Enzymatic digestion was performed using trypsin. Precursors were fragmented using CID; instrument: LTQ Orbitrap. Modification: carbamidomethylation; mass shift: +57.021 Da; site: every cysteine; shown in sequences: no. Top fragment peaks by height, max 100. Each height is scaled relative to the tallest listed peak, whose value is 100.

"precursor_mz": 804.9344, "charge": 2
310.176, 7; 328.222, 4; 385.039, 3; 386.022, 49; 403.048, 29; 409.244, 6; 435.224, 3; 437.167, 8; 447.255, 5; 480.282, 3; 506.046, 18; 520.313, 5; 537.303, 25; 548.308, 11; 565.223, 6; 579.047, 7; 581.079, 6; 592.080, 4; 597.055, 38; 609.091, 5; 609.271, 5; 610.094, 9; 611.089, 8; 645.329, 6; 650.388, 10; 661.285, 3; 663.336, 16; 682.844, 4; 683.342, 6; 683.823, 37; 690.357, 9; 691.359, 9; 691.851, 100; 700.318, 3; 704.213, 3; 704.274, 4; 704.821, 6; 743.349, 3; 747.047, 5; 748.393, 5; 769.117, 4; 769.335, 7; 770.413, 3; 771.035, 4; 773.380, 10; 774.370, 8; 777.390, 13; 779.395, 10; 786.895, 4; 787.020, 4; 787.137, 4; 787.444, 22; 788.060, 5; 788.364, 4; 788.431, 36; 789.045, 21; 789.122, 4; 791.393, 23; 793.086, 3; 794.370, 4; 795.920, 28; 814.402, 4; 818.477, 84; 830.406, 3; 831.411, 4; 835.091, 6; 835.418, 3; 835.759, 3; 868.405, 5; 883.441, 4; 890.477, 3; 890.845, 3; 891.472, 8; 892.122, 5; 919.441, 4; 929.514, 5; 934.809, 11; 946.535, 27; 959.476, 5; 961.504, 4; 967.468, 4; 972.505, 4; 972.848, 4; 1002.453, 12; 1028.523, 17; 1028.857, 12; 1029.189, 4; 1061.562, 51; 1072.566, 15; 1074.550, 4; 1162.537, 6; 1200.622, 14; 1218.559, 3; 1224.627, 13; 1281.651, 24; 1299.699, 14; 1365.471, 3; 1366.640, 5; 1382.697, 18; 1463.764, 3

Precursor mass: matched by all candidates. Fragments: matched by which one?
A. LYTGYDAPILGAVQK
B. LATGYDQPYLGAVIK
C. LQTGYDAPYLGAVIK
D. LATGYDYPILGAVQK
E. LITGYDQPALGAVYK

E, that is, LITGYDQPALGAVYK. In terms of matched b and y ions, the counts are 2 for A, 1 for B, 1 for C, 1 for D and 21 for E.

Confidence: near certain
Annotated peaks:
m/z 310.176: y2
m/z 328.222: b3
m/z 409.244: y3
m/z 435.224: int. ITGY
m/z 437.167: int. TGYD
m/z 480.282: y4
m/z 520.313: a5
m/z 537.303: y5
m/z 548.308: b5
m/z 645.329: b6-H2O
m/z 650.388: y6
m/z 663.336: b6
m/z 682.844: y13-H2O++
m/z 683.342: y13-NH3++
m/z 691.851: y13++
m/z 748.393: y14++
m/z 773.380: b7-H2O
m/z 774.370: b7-NH3
m/z 791.393: b7
m/z 818.477: y8
m/z 929.514: y9-NH3
m/z 946.535: y9
m/z 959.476: b9
m/z 1061.562: y10
m/z 1072.566: b10
m/z 1200.622: b12
m/z 1224.627: y11
m/z 1281.651: y12
m/z 1299.699: b13
m/z 1382.697: y13